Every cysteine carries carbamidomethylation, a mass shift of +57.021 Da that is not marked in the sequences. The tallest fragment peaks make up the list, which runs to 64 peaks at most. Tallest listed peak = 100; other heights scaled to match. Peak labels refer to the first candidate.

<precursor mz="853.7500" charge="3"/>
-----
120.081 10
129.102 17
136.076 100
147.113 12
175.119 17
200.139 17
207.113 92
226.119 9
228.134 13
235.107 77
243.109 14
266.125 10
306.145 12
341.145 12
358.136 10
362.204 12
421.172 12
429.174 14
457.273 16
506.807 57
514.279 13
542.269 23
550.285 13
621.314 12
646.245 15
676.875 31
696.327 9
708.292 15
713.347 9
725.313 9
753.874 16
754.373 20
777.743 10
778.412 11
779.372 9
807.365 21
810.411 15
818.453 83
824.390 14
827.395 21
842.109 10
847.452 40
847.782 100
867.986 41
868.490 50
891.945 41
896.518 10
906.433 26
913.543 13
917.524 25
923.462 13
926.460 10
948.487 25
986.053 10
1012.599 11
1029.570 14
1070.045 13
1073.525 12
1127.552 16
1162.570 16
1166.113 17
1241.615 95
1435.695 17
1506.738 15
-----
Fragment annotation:
Imm-F	120.081
y(1)-18	129.102
Imm-Y	136.076
y(1)	147.113
a(2)	207.113
b(2)	235.107
NQ internal	243.109
AGH internal	266.125
b(3)	306.145
DNQ internal	358.136
y(3)	362.204
b(4)	421.172
ADNQ internal	429.174
y(5)	550.285
y(11)^2	621.314
b(6)-17	646.245
y(6)-17	696.327
y(6)	713.347
y(14)^2	753.874
y(14)^2 isotope	754.373
y(15)^2	810.411
y(7)	827.395
y(16)^2	891.945
y(8)	926.460
y(17)^2	948.487
y(9)	1073.525
y(21)^2	1162.570
y(11)	1241.615
y(13)	1435.695
y(14)	1506.738
Proposed sequence: YAADNQIYIAGHPAFVNYSTSQK picked at isotope +1 (prob. 90%)
Mods: none | Calculated monoisotopic mass: 2557.2238 Da | Share of listed intensity explained: 49% | Bonds covered: 16 of 22 | From protein: Heterogeneous nuclear ribonucleoprotein L (HNRNPL, P14866) | Position in protein: 156-178 | Neutral mass: 2558.228 Da (M+1 peak) | Order not shown by the fragments: Y1-A2, N5-Q6, G11-H12, P13-A14, S19-T20, S21-Q22

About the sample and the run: Origin (species): Homo sapiens. Sample details: run type: fraction series; strain: HEK293; material: cells; dose: 250 µg peptide; fraction: 06. How were the ions fragmented? By HCD.